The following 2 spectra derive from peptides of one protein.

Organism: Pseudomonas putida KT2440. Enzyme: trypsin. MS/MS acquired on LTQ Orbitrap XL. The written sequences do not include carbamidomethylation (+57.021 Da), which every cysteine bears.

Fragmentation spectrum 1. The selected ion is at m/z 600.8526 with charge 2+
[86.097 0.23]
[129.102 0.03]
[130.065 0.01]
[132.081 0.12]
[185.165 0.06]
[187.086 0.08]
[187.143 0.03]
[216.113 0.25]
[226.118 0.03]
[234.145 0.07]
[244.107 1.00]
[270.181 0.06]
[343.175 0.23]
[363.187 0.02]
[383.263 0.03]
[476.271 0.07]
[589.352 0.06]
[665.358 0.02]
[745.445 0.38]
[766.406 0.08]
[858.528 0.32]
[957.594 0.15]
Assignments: imm L/I 86.097, y1-H2O 129.102, a2 216.113, y2 234.145, b2 244.107, int. VIG 270.181, b3 343.175, y3 363.187, int. IGVL 383.263, y4 476.271, y5 589.352, y7 745.445, y8 858.528, y9 957.594
Match: GWVIGVLLESK (prob. 0.99)

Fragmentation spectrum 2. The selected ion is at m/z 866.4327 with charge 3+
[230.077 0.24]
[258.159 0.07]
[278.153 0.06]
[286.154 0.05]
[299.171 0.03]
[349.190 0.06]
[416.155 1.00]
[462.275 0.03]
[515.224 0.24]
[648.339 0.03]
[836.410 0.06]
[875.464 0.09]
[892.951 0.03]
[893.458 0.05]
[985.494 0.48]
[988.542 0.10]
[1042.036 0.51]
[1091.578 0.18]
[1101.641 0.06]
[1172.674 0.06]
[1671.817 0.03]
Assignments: b2 230.077, int. WV-CO 258.159, y2 278.153, int. WV 286.154, int. LGQ 299.171, y3 349.190, b3 416.155, y4 462.275, b4 515.224, y6 648.339, y15++ 836.410, y8 875.464, y16++ 892.951, y16++ isotope 893.458, y18++ 985.494, y9 988.542, y19++ 1042.036, y20++ 1091.578, y10 1101.641, y11 1172.674, y15 1671.817
Match: NDWVLGQISDCHALLNLGELAMK (prob. 0.99)

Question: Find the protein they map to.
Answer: Tetratricopeptide repeat protein (PP_1787, Q88LY9).

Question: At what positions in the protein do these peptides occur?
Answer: GWVIGVLLESK (146-156), NDWVLGQISDCHALLNLGELAMK (260-282).

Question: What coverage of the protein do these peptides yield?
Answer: Of the 336 residues in the protein, the peptides cover 34, or 10%.